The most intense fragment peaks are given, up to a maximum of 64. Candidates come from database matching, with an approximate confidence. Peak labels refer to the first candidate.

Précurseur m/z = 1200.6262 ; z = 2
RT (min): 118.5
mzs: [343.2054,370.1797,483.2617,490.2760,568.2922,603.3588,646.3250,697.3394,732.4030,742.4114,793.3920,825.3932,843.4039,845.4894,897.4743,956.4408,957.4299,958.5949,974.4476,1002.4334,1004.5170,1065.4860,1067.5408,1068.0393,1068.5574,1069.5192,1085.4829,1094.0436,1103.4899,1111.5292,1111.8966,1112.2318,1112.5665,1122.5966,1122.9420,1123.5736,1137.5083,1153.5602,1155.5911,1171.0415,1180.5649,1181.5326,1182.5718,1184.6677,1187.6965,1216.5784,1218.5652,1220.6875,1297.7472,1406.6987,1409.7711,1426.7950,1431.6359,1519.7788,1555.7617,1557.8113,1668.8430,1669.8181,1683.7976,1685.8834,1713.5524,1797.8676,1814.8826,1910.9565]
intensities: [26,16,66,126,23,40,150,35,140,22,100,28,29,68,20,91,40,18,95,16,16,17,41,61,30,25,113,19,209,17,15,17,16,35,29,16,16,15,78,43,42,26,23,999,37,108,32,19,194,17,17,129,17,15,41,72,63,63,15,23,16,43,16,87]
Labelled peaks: y10 at 1184.6677 | b9 at 1103.4899 | y11 at 1297.7472 | y6 at 732.4030 | y12 at 1426.7950 | y4 at 490.2760 | b9-18 at 1085.4829 | b10 at 1216.5784 | b8 at 974.4476 | b8-18 at 956.4408 | b16 at 1910.9565 | y13 at 1557.8113 | y7 at 845.4894 | b14 at 1668.8430 | b15 at 1797.8676 | b13 at 1555.7617 | b8-17 at 957.4299 | y5 at 603.3588 | b6-18 at 697.3394 | b7 at 843.4039 | b7-18 at 825.3932 | y3 at 343.2054 | y14 at 1685.8834 | b5-18 at 568.2922 | y12-17 at 1409.7711
Top hit: TIEELEQMELPELLELFPAR, probability 90%
Elemental formula: C108H174N24O35S | Monoisotopic mass: 2399.2294 Da | Precursor error: +3.5 ppm | Explained intensity: 69% | Cleavages seen: 10 of 19 | Observed mass: 2399.238 Da | Order taken from the database: T1-E6, P11-L13, P18-R20

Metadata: Proteins were digested with trypsin. The peptide ions were fragmented by CID; the mass spectrometer was LTQ Orbitrap Velos.